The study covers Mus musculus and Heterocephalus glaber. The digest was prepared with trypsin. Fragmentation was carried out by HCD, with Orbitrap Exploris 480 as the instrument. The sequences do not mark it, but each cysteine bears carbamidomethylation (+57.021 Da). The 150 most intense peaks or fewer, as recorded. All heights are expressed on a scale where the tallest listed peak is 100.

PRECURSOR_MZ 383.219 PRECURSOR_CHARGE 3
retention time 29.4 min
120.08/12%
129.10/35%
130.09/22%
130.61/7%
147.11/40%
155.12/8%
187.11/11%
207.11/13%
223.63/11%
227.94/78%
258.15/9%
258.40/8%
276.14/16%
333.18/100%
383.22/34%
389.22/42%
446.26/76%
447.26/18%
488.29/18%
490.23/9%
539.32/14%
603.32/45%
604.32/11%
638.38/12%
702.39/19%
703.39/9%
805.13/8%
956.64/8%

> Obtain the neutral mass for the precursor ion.
The value is 1146.635 Da, the product of (m/z − 1.00728) and 3.

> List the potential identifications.
#1 M[+15.9949]KIVDVIGEK	99%

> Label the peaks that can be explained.
129.10: y1-H2O, 130.09: y1-NH3, 147.11: y1, 223.63: y4++, 258.15: y2-H2O, 276.14: b2, 333.18: y3, 383.22: parent+++, 389.22: b3, 446.26: y4, 447.26: y4 M+1, 488.29: b4, 539.32: b5-CH4SO, 603.32: b5, 604.32: b5 M+1, 702.39: b6, 703.39: b6 M+1

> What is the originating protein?
cAMP-dependent protein kinase type II-alpha regulatory subunit (Prkar2a, P12367, Mus musculus), residues 268 to 277; number of other genes with the same peptide: 3.

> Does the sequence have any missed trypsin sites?
The peptide has 1, after K2.

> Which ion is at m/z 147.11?
The m/z 147.11 peak is y1, meaning the last residue (K), charge 1+.